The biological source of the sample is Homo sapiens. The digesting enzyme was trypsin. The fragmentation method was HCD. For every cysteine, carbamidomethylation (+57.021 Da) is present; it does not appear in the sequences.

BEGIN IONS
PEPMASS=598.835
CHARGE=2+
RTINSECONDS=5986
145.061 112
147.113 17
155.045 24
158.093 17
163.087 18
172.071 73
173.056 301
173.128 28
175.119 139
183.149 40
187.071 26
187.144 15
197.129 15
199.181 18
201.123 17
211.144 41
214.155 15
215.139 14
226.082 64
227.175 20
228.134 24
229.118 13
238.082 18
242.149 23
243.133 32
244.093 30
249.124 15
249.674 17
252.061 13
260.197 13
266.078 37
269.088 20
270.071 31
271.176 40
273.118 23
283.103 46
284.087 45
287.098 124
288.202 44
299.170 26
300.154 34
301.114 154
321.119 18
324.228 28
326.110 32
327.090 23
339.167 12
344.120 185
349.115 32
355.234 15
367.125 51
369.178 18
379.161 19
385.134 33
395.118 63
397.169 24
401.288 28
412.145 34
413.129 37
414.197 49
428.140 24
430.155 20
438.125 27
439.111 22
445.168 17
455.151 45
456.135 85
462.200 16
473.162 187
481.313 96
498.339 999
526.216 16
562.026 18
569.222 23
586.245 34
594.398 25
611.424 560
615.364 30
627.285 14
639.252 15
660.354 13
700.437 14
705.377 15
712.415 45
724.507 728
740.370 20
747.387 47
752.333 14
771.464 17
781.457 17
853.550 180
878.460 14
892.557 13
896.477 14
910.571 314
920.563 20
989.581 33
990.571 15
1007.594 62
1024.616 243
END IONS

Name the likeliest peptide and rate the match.
[+43.0058]-ENGELLPILR [high]

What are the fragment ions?
175.119 [y1], 288.202 [y2], 401.288 [y3], 498.339 [y4], 611.424 [y5], 724.507 [y6], 853.550 [y7], 910.571 [y8], 1024.616 [y9], 173.056 [b1], 287.098 [b2], 344.120 [b3], 473.162 [b4], 586.245 [b5], 158.093 [y1-NH3], 271.176 [y2-NH3], 481.313 [y4-NH3], 594.398 [y5-NH3], 892.557 [y8-H2O], 1007.594 [y9-NH3], 269.088 [b2-H2O], 270.071 [b2-NH3], 326.110 [b3-H2O], 327.090 [b3-NH3], 455.151 [b4-H2O], 456.135 [b4-NH3], 569.222 [b5-NH3], 145.061 [a1], 445.168 [a4], 172.071 [internal NG], 183.149 [internal LP-CO], 187.071 [internal GE], 199.181 [internal LL-CO], 211.144 [internal LP], 215.139 [internal EL-CO], 227.175 [internal LL], 243.133 [internal EL], 283.103 [internal NGE-H2O], 300.154 [internal GEL], 301.114 [internal NGE], 324.228 [internal LLP], 414.197 [internal NGEL]

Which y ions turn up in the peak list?
y1, y2, y3, y4, y5, y6, y7, y8 and y9.

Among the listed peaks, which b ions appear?
b1, b2, b3, b4 and b5.